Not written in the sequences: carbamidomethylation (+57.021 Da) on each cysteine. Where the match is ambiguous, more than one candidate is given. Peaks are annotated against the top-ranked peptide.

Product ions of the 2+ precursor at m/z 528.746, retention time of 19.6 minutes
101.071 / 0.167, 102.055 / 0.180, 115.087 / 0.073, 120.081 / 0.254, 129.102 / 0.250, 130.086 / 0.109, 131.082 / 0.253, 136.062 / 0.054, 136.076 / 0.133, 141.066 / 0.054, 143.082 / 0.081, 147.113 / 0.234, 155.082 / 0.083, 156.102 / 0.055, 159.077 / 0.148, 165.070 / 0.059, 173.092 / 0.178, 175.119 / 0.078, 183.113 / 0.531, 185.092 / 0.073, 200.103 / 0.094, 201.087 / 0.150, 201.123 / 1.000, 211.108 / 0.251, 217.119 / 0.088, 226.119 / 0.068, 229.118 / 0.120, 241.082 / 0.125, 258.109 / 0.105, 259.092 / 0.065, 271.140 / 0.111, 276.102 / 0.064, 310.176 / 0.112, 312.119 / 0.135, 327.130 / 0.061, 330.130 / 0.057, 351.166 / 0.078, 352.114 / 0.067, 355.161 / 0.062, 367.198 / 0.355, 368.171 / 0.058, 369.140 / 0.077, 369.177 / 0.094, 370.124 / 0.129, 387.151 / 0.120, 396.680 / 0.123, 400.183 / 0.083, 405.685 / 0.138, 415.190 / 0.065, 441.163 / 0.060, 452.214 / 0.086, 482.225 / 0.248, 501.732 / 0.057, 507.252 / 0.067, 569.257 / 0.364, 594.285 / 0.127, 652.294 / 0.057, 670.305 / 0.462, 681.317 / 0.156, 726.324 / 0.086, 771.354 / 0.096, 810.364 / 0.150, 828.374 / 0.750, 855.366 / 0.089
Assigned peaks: a1 at 102.055 | y1-18 at 129.102 | y1-17 at 130.086 | int GT-28 at 131.082 | Imm-Y at 136.076 | int GT-18 at 141.066 | y1 at 147.113 | int GT at 159.077 | a2 at 201.123 | b2-18 at 211.108 | b2 at 229.118 | y2 at 310.176 | y3 at 367.198 | b4-18 at 369.177 | y8-18^2 at 405.685 | y4 at 482.225 | y5 at 569.257 | y6-18 at 652.294 | y6 at 670.305 | y7 at 771.354 | y8-18 at 810.364 | y8 at 828.374
Hits:
* EVGTTSN(deam)GYK (prob. 99%)
Molecular formula: C44H69N11O19; Source protein: Desmocollin-2 (DSC2, Q02487); Residues: 485-494; Taxon: Homo sapiens

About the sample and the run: The sample was sourced from Homo sapiens. For these spectra the fragmentation method was HCD.